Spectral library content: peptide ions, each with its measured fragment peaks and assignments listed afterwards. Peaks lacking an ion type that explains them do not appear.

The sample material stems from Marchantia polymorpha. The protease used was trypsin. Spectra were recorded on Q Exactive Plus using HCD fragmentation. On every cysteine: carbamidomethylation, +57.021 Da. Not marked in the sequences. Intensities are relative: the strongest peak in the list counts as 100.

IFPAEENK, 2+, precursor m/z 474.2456
```text
120.081 (int. 53) "F immonium";
129.102 (int. 12) "y1-H2O";
130.085 (int. 3) "y1-NH3";
141.102 (int. 7) "internal PA-CO";
147.112 (int. 6) "y1";
169.097 (int. 10) "internal PA";
201.087 (int. 2) "internal AE";
233.164 (int. 83) "a2";
244.129 (int. 2) "y2-NH3";
259.093 (int. 3) "internal EE";
261.157 (int. 30) "b2";
298.138 (int. 8) "internal PAE";
335.655 (int. 2) "y6-NH3^2+";
344.168 (int. 92) "y6^2+";
372.183 (int. 3) "y3-H2O";
390.198 (int. 5) "y3";
417.702 (int. 6) "y7^2+";
427.183 (int. 14) "internal PAEE";
501.227 (int. 3) "y4-H2O";
519.239 (int. 13) "y4";
541.226 (int. 6) "internal PAEEN";
573.252 (int. 3) "y5-NH3";
590.276 (int. 23) "y5";
669.319 (int. 3) "b6-H2O";
670.305 (int. 6) "y6-NH3";
687.329 (int. 100) "b6";
834.389 (int. 5) "y7"
```
Certainty: high, 99%